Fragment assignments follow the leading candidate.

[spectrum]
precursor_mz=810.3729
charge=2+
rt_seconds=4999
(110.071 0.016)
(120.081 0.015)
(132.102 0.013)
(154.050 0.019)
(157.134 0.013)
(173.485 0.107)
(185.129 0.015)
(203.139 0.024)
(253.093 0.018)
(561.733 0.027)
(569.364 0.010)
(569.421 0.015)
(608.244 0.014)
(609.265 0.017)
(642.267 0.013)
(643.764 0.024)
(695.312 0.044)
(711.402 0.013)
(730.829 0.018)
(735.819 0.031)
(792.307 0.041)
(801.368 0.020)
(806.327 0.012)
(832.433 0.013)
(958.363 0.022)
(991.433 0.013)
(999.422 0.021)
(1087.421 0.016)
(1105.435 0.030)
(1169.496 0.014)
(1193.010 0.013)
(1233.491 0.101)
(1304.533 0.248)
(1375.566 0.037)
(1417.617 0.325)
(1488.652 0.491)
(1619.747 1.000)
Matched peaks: 1619.747 [p+]; 1488.652 [b13+]; 1417.617 [b12+]; 1304.533 [b11+]; 1233.491 [b10+]; 735.819 [b13-H2O++]; 1105.435 [b9+]; 203.139 [y2+]; 643.764 [b11-H2O++]; 958.363 [b8+]; 801.368 [p-H2O++]; 253.093 [HD internal]; 1087.421 [b9-H2O+]; 110.071 [immonium H]; 185.129 [y2-H2O+]; 120.081 [immonium F]; 1169.496 [b10-CH4SO+]; 608.244 [b10-H2O++]; 132.102 [y1+]
Proposed sequence: SM(+15.99)DELNHDFQALAL (90%)
PTMs: oxidation on M2; Chemical formula: C69H106N18O25S; Calculated monoisotopic mass: 1618.7297 Da; Error: +0.9 ppm; Intensity explained: 85%; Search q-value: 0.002; Protein's organism: Homo sapiens; Neutral mass: 1618.731 Da; Residues whose order the peaks leave open: S1-D8

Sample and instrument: The sample was obtained from Homo sapiens. Sample conditions: run type: fraction series; strain: SK-N-MC expressing HLA-A*02:01; material: cells; health: Ewing sarcoma; treatment: untreated; extract: HLA class I peptides (bb7.2 immunoprecipitation); fraction: 4. There was no protease digestion in this experiment. Data were collected on Orbitrap Fusion.